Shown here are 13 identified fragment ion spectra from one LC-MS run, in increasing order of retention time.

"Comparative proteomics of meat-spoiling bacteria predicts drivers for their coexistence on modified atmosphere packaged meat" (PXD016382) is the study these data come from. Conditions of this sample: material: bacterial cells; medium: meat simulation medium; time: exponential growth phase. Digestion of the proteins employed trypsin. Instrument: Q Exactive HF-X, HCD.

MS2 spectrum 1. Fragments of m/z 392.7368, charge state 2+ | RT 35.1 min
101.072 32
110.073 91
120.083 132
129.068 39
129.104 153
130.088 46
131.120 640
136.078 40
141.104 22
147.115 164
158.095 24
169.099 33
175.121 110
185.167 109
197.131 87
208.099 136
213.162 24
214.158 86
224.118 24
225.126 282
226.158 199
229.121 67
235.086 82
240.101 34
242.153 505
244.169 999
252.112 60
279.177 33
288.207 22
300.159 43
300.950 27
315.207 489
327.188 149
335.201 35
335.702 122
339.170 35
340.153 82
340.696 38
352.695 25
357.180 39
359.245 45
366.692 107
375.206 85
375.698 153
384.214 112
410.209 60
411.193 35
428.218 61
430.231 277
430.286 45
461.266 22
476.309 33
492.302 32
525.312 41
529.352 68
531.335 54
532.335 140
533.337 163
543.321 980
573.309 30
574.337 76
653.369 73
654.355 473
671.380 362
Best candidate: LQIDAPK
Match probability: 0.99
Alternative assignments: nothing close
Theoretical neutral mass: 783.4491 Da
Precursor neutral mass: 783.459 Da
Identified fragments: 101.072 is imm(Q), 129.104 is y1-H2O, 130.088 is y1-NH3, 141.104 is AP-CO internal, 147.115 is y1, 169.099 is AP internal, 214.158 is a2, 225.126 is b2-NH3, 226.158 is y2-H2O, 229.121 is ID internal, 242.153 is b2, 244.169 is y2, 300.159 is IDA internal, 315.207 is y3, 327.188 is y6-H2O²⁺, 357.180 is QID internal, 428.218 is QIDA internal, 430.231 is y4, 525.312 is y5-H2O, 543.321 is y5, 653.369 is y6-H2O, 654.355 is y6-NH3, 671.380 is y6

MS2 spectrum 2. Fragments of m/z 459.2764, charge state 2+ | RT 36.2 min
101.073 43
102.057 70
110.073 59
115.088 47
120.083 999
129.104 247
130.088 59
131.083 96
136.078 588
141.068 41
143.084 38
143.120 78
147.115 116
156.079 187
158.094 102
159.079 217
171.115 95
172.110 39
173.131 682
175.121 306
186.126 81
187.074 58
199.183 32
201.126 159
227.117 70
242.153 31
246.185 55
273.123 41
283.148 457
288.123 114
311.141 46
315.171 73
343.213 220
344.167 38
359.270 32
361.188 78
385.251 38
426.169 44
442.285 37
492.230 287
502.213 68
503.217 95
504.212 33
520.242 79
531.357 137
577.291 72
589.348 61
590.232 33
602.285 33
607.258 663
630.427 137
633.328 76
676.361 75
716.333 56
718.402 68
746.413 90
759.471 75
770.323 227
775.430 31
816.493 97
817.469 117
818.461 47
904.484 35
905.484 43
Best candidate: TGEVATLVK
Match probability: 0.90
Alternative assignments: nothing close
Theoretical neutral mass: 916.5229 Da
Precursor neutral mass: 916.538 Da
Identified fragments: 102.057 is imm(E), 129.104 is y1-H2O, 130.088 is y1-NH3, 131.083 is a2, 141.068 is b2-H2O, 147.115 is y1, 159.079 is b2, 246.185 is y2, 288.123 is b3, 359.270 is y3, 531.357 is y5, 630.427 is y6, 759.471 is y7, 816.493 is y8
Probably co-isolated: NADEKVEFVPAR (3+), giving 175.121 is y1, 343.213 is y3, 442.285 is y4, 718.402 is y6, 817.469 is y7

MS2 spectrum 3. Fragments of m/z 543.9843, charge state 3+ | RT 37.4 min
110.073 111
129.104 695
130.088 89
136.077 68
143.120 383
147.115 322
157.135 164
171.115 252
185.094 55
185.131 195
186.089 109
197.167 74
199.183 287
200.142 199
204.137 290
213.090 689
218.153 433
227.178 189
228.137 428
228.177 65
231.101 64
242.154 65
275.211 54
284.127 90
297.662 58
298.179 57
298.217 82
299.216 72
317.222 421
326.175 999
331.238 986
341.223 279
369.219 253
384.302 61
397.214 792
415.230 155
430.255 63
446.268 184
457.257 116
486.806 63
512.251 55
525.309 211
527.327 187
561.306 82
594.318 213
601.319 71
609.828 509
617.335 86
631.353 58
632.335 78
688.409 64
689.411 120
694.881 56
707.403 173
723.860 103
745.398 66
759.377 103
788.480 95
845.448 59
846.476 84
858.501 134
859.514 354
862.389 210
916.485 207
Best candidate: KIGIPSNNVLHANPR
Match probability: 0.90
Alternative assignments: nothing close
Theoretical neutral mass: 1628.9111 Da
Precursor neutral mass: 1628.931 Da
Identified fragments: 110.073 is imm(H), 297.662 is y5²⁺, 457.257 is y4, 561.306 is y10²⁺, 594.318 is y5, 601.319 is y11-NH3²⁺, 609.828 is y11²⁺, 694.881 is y13²⁺, 707.403 is y6

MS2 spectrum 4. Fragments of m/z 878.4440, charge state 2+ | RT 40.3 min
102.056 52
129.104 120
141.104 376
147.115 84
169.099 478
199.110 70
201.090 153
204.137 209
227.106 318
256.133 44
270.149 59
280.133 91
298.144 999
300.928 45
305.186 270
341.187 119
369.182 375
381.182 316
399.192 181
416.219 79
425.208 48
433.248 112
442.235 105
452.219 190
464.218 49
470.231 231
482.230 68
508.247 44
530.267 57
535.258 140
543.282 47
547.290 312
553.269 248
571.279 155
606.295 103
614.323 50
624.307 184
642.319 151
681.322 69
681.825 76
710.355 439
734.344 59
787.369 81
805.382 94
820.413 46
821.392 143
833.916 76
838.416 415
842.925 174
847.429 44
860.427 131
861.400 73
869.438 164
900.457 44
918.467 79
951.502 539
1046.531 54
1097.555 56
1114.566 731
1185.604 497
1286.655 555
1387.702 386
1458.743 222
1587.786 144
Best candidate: APEATTAYLQYNQTGK
Match probability: 0.99
Alternative assignments: nothing close
Theoretical neutral mass: 1754.8475 Da
Precursor neutral mass: 1754.873 Da
Identified fragments: 102.056 is imm(E), 129.104 is y1-H2O, 141.104 is a2, 147.115 is y1, 169.099 is b2, 199.110 is PE-CO internal, 201.090 is EA internal, 204.137 is y2, 227.106 is PE internal, 270.149 is a3, 280.133 is b3-H2O, 298.144 is b3, 305.186 is y3, 341.187 is a4, 369.182 is b4, 399.192 is PEAT internal, 416.219 is y4-NH3, 433.248 is y4, 442.235 is a5, 452.219 is b5-H2O, 470.231 is b5, 530.267 is y5-NH3, 543.282 is a6, 547.290 is y5, 553.269 is b6-H2O, 571.279 is b6, 614.323 is a7, 624.307 is b7-H2O, 642.319 is b7, 710.355 is y6, 787.369 is b8-H2O, 805.382 is b8, 820.413 is y7-H2O, 821.392 is y7-NH3, 833.916 is y15-H2O²⁺, 838.416 is y7, 842.925 is y15²⁺, 869.438 is precursor-H2O²⁺, 900.457 is b9-H2O, 918.467 is b9, 951.502 is y8, 1046.531 is b10, 1114.566 is y9, 1185.604 is y10, 1286.655 is y11, 1387.702 is y12, 1458.743 is y13, 1587.786 is y14

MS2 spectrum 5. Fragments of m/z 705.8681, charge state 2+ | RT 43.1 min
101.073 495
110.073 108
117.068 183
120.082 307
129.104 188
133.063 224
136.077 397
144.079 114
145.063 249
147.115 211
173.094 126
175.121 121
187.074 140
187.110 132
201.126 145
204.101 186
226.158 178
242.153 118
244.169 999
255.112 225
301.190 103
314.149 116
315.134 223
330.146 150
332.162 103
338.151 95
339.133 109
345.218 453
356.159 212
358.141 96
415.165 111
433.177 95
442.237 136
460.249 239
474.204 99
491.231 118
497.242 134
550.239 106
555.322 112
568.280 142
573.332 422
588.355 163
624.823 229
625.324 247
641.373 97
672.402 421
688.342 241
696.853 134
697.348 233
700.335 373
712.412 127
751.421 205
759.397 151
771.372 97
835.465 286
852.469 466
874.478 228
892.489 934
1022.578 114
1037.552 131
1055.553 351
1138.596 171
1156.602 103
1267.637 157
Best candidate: VSSDGLTYTAQLR
Match probability: 0.90
Alternative assignments: nothing close
Theoretical neutral mass: 1409.7151 Da
Precursor neutral mass: 1409.722 Da
Identified fragments: 101.073 is imm(Q), 136.077 is imm(Y), 175.121 is y1, 187.110 is b2, 588.355 is y5, 751.421 is y6, 852.469 is y7, 1022.578 is y9

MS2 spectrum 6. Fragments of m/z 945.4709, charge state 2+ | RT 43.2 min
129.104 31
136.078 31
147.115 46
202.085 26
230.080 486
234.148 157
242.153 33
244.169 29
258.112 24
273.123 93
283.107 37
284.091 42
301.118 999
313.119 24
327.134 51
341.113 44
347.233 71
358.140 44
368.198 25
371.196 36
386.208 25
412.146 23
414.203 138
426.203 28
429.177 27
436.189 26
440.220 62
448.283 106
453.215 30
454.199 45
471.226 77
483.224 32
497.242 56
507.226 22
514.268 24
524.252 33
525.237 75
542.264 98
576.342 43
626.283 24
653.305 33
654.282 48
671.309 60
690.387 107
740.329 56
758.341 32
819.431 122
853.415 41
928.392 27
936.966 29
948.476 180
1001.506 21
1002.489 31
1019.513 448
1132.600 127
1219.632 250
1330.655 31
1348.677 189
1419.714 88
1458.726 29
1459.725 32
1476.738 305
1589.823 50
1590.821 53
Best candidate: NDALGAESIAEENQTLSK
Match probability: 0.99
Alternative assignments: nothing close
Theoretical neutral mass: 1888.9014 Da
Precursor neutral mass: 1888.927 Da
Identified fragments: 129.104 is y1-H2O, 147.115 is y1, 202.085 is a2, 230.080 is b2, 234.148 is y2, 242.153 is ALG internal, 258.112 is GAE internal, 273.123 is a3, 283.107 is b3-H2O, 284.091 is b3-NH3, 301.118 is b3, 347.233 is y3, 371.196 is LGAE internal, 386.208 is a4, 414.203 is b4, 448.283 is y4, 453.215 is b5-H2O, 454.199 is b5-NH3, 471.226 is b5, 514.268 is a6, 524.252 is b6-H2O, 525.237 is b6-NH3, 542.264 is b6, 576.342 is y5, 654.282 is b7-NH3, 671.309 is b7, 690.387 is y6, 740.329 is b8-H2O, 758.341 is b8, 819.431 is y7, 853.415 is b9-H2O, 936.966 is precursor-NH3²⁺, 948.476 is y8, 1001.506 is y9-H2O, 1002.489 is y9-NH3, 1019.513 is y9, 1132.600 is y10, 1219.632 is y11, 1330.655 is y12-H2O, 1348.677 is y12, 1419.714 is y13, 1458.726 is y14-H2O, 1459.725 is y14-H2O 13C, 1476.738 is y14, 1589.823 is y15, 1590.821 is y15 13C

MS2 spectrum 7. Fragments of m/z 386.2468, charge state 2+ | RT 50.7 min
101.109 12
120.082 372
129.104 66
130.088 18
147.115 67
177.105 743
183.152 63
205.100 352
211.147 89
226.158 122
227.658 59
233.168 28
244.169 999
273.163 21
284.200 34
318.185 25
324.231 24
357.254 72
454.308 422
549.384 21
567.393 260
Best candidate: GFLPLPK
Match probability: 0.99
Alternative assignments: nothing close
Theoretical neutral mass: 770.4691 Da
Precursor neutral mass: 770.479 Da
Identified fragments: 101.109 is imm(K), 120.082 is imm(F), 129.104 is y1-H2O, 130.088 is y1-NH3, 147.115 is y1, 177.105 is a2, 183.152 is LP-CO internal, 205.100 is b2, 211.147 is LP internal, 226.158 is y2-H2O, 227.658 is y4²⁺, 244.169 is y2, 284.200 is y5²⁺, 318.185 is b3, 324.231 is LPL internal, 357.254 is y3, 454.308 is y4, 567.393 is y5

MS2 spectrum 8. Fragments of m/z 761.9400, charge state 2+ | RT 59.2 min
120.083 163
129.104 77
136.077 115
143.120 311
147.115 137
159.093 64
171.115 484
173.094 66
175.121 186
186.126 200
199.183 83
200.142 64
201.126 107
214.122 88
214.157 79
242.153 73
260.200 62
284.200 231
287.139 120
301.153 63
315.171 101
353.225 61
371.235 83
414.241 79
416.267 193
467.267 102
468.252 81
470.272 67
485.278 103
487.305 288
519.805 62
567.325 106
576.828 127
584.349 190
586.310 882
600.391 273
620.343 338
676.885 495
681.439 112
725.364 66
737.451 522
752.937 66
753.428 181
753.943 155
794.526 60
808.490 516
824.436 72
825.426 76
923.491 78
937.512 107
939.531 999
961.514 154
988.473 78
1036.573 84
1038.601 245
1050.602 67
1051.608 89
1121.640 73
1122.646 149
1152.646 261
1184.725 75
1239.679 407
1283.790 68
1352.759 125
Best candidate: AVLSNVMAHLAGALR
Match probability: 0.99
Alternative assignments: nothing close
Theoretical neutral mass: 1521.8450 Da
Precursor neutral mass: 1521.865 Da
Identified fragments: 143.120 is a2, 171.115 is b2, 175.121 is y1, 186.126 is NV-CO internal, 201.126 is LS internal, 214.122 is NV internal, 242.153 is LAG internal, 284.200 is b3, 301.153 is SNV internal, 315.171 is LSN internal, 353.225 is b4-H2O, 371.235 is b4, 414.241 is VLSN internal, 416.267 is y4, 467.267 is b5-H2O, 468.252 is b5-NH3, 470.272 is y9²⁺, 485.278 is b5, 487.305 is y5, 519.805 is y10²⁺, 567.325 is b6-NH3, 576.828 is y11²⁺, 584.349 is b6, 600.391 is y6, 620.343 is y12²⁺, 676.885 is y13²⁺, 737.451 is y7, 752.937 is precursor-H2O²⁺, 753.428 is precursor-NH3²⁺, 808.490 is y8, 923.491 is b9, 939.531 is y9, 1036.573 is b10, 1038.601 is y10, 1152.646 is y11, 1239.679 is y12, 1352.759 is y13

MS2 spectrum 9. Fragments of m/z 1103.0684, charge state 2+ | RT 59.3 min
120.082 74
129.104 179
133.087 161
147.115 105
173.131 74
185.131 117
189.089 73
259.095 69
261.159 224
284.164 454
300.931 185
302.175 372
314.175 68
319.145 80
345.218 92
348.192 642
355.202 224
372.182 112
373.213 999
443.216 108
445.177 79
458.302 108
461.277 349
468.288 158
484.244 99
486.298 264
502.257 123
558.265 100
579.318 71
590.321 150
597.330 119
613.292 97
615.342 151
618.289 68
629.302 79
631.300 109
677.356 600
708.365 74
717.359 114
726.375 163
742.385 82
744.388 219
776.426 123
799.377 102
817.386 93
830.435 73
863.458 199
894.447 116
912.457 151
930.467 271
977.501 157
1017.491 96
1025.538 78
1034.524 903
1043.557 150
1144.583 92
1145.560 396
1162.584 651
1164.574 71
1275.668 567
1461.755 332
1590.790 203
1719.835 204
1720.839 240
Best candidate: STLAIEEWIQGNSVSELSNK
Match probability: 0.99
Alternative assignments: nothing close
Theoretical neutral mass: 2204.0961 Da
Precursor neutral mass: 2204.122 Da
Identified fragments: 129.104 is y1-H2O, 147.115 is y1, 185.131 is LA internal, 189.089 is b2, 259.095 is EE internal, 261.159 is y2, 284.164 is b3-H2O, 302.175 is b3, 314.175 is AIE internal, 345.218 is a4, 348.192 is y3, 355.202 is b4-H2O, 372.182 is IEE internal, 373.213 is b4, 443.216 is AIEE internal, 445.177 is EEW internal, 458.302 is a5, 461.277 is y4, 468.288 is b5-H2O, 486.298 is b5, 558.265 is IEEW internal, 590.321 is y5, 597.330 is b6-H2O, 615.342 is b6, 677.356 is y6, 726.375 is b7-H2O, 744.388 is b7, 776.426 is y7, 863.458 is y8, 912.457 is b8-H2O, 930.467 is b8, 977.501 is y9, 1017.491 is y10-NH3, 1025.538 is b9-H2O, 1034.524 is y10, 1043.557 is b9, 1144.583 is y11-H2O, 1145.560 is y11-NH3, 1162.584 is y11, 1275.668 is y12, 1461.755 is y13, 1590.790 is y14, 1719.835 is y15, 1720.839 is y15 13C

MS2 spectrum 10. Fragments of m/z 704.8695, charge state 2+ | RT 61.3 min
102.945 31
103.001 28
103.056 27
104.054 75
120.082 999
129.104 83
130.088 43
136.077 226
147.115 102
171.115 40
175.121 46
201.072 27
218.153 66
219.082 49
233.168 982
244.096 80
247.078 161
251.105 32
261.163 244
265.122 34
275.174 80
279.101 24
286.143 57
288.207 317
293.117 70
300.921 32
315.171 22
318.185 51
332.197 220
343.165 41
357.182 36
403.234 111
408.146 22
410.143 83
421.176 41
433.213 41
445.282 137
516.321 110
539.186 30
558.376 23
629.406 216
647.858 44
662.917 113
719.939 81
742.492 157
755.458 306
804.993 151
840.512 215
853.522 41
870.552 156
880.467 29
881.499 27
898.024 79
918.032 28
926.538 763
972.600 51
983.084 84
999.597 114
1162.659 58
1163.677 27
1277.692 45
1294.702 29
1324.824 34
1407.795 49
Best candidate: MDYEQLLIDLR
Match probability: 0.99
Alternative assignments: nothing close
Theoretical neutral mass: 1407.7068 Da
Precursor neutral mass: 1407.724 Da
Identified fragments: 104.054 is imm(M), 136.077 is imm(Y), 175.121 is y1, 219.082 is a2, 247.078 is b2, 288.207 is y2, 403.234 is y3, 408.146 is DYE internal, 410.143 is b3, 421.176 is YEQ internal, 516.321 is y4, 539.186 is b4, 629.406 is y5, 742.492 is y6, 853.522 is y7-NH3, 870.552 is y7, 999.597 is y8, 1162.659 is y9, 1277.692 is y10
Probably co-isolated: FLGDAVANPVRPFVAIIGGAK (3+), giving 147.115 is y1, 218.153 is y2, 261.163 is b2, 275.174 is y3, 318.185 is b3, 332.197 is y4, 433.213 is b4, 445.282 is y5, 972.600 is y10, 1324.824 is y13

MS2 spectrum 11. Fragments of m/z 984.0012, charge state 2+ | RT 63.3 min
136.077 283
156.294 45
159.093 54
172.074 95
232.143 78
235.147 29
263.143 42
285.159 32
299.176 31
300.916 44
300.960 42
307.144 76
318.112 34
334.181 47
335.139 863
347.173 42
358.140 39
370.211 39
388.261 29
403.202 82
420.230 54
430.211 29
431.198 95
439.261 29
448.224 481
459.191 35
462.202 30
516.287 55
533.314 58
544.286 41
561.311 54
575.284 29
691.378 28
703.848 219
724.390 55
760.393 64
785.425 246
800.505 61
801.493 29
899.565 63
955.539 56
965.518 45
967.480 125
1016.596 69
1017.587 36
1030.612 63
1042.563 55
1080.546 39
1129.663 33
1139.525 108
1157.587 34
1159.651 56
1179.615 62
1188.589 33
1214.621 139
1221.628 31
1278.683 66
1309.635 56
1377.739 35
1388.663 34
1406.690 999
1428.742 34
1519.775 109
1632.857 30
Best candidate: NGYIIPGLGDAGDRLFGTM
Match probability: 0.90
Alternative assignments: nothing close
Theoretical neutral mass: 1965.9618 Da
Precursor neutral mass: 1965.988 Da
Identified fragments: 136.077 is imm(Y), 172.074 is b2, 307.144 is a3, 318.112 is b3-NH3, 334.181 is GYI internal, 335.139 is b3, 420.230 is a4, 430.211 is b4-H2O, 431.198 is b4-NH3, 448.224 is b4, 533.314 is a5, 544.286 is b5-NH3, 561.311 is b5, 703.848 is y14²⁺, 724.390 is y6, 760.393 is y15²⁺, 967.480 is y9, 1139.525 is y11, 1309.635 is y13, 1406.690 is y14, 1519.775 is y15, 1632.857 is y16

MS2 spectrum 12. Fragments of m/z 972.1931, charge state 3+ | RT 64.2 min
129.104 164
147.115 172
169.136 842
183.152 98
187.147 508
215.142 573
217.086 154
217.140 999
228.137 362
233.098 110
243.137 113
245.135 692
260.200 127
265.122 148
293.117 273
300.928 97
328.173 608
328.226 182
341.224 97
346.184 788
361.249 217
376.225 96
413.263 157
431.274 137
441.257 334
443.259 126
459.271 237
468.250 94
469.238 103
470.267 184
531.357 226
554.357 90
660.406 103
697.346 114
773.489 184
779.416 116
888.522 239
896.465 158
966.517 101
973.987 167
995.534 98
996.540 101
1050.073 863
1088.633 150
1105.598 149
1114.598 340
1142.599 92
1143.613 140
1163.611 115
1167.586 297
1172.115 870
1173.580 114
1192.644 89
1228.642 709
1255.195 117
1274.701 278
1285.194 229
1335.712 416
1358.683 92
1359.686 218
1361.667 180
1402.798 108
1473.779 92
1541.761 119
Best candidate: LMTLLDEPIEELDKGETVDIEGLTLK
Match probability: 0.99
Alternative assignments: nothing close
Theoretical neutral mass: 2913.5144 Da
Precursor neutral mass: 2913.557 Da
Identified fragments: 129.104 is y1-H2O, 147.115 is y1, 187.147 is TL-CO internal, 215.142 is TL internal, 217.140 is a2, 233.098 is MT internal, 243.137 is IE internal, 245.135 is b2, 260.200 is y2, 328.173 is b3-H2O, 328.226 is TLL internal, 346.184 is b3, 361.249 is y3, 431.274 is a4, 441.257 is b4-H2O, 443.259 is TLLD internal, 459.271 is b4, 469.238 is EPIE internal, 531.357 is y5, 660.406 is y6, 697.346 is PIEELD internal, 773.489 is y7, 888.522 is y8, 966.517 is precursor-NH3³⁺, 1050.073 is y19²⁺, 1088.633 is y10, 1105.598 is y20-H2O²⁺, 1114.598 is y20²⁺, 1172.115 is y21²⁺, 1228.642 is y22²⁺, 1274.701 is y12, 1285.194 is y23²⁺, 1335.712 is y24²⁺, 1402.798 is y13

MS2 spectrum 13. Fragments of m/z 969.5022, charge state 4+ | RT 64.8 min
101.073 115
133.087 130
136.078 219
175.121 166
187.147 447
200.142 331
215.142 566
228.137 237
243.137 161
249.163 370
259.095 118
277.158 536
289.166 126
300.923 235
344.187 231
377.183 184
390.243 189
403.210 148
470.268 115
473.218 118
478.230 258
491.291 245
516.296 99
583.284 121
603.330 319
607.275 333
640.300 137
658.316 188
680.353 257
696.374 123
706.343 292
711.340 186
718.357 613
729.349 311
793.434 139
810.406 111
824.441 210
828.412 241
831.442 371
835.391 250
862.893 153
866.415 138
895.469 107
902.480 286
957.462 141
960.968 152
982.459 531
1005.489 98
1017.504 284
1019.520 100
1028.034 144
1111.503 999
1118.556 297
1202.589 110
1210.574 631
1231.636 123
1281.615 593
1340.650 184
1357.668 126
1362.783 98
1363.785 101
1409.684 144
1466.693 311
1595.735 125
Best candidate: YLLTPEIFEELENTQPGKGNEIQLTDAIDSLNNR
Match probability: 0.90
Alternative assignments: nothing close
Theoretical neutral mass: 3873.9272 Da
Precursor neutral mass: 3873.980 Da
Identified fragments: 101.073 is imm(Q), 136.078 is imm(Y), 175.121 is y1, 249.163 is a2, 277.158 is b2, 289.166 is y2, 390.243 is b3, 403.210 is y3, 491.291 is b4, 516.296 is y4, 603.330 is y5, 680.353 is y12²⁺, 718.357 is y6, 831.442 is y7, 902.480 is y8, 1017.504 is y9, 1019.520 is y19-NH3²⁺, 1028.034 is y19²⁺, 1118.556 is y10, 1231.636 is y11
Probably co-isolated: TLEEGQAVEFEVETSDR (2+), giving 215.142 is b2, 344.187 is b3, 377.183 is y3, 478.230 is y4, 607.275 is y5, 658.316 is b6, 706.343 is y6, 729.349 is b7, 835.391 is y7, 957.462 is b9, 982.459 is y8, 1111.503 is y9, 1210.574 is y10, 1281.615 is y11, 1466.693 is y13, 1595.735 is y14